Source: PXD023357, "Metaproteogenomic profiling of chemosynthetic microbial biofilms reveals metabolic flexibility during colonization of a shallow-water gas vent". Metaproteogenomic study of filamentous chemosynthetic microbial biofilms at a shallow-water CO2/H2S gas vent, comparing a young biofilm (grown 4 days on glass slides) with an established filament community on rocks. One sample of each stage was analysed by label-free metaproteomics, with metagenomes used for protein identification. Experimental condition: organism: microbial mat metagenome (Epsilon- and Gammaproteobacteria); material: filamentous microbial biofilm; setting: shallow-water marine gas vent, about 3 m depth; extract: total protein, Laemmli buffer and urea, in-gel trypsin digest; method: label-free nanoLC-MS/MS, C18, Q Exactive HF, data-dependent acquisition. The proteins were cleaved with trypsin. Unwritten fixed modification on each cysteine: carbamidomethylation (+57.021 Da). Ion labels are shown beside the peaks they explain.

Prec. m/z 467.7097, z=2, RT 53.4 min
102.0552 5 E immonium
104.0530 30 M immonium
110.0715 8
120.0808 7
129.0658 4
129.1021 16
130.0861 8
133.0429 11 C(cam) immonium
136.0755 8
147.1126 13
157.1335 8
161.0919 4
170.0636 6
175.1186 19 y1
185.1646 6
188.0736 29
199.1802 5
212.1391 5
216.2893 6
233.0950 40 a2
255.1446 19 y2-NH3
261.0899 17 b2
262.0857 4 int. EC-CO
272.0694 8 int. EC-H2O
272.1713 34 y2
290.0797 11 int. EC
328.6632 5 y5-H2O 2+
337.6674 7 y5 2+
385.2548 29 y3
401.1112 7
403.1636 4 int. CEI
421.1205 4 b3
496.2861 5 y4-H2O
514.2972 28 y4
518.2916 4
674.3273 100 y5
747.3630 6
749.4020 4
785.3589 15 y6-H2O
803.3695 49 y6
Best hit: MECEIPR
Posterior probability: 50%
Next best: MECELPR (50%)
I/L variants: identical fragment masses.